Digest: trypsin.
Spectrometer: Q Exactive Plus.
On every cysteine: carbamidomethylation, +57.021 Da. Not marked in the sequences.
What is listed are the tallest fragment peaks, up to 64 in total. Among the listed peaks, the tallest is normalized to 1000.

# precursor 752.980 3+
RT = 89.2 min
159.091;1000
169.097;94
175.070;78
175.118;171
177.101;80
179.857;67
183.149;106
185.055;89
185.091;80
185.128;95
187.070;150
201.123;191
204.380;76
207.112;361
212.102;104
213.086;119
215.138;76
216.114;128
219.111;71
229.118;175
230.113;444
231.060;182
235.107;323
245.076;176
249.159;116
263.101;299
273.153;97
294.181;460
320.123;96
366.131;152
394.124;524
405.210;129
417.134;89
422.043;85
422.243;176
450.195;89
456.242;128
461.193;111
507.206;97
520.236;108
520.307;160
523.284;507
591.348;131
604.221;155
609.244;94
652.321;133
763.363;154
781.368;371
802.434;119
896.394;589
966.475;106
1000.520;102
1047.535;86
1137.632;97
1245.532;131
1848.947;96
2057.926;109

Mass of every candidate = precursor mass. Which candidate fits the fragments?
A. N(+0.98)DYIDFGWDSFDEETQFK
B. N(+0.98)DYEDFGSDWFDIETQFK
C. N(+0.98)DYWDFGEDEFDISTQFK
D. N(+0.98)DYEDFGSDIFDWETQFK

Option A: N(+0.98)DYIDFGWDSFDEETQFK.

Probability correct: 98%
Labelled peaks: 294.181 = y2, 422.243 = y3, 523.284 = y4, 652.321 = y5, 781.368 = y6, 896.394 = y7, 1245.532 = y10, 231.060 = b2, 394.124 = b3, 507.206 = b4, 405.210 = y3-NH3, 763.363 = y6-H2O, 604.221 = b5-H2O, 366.131 = a3, 201.123 = int ID-CO, 207.112 = int SF-CO, 212.102 = int TQ-H2O, 229.118 = int ID, 230.113 = int TQ, 235.107 = int SF, 245.076 = int DE, 263.101 = int DF, 320.123 = int DFG, 159.091 = Imm-W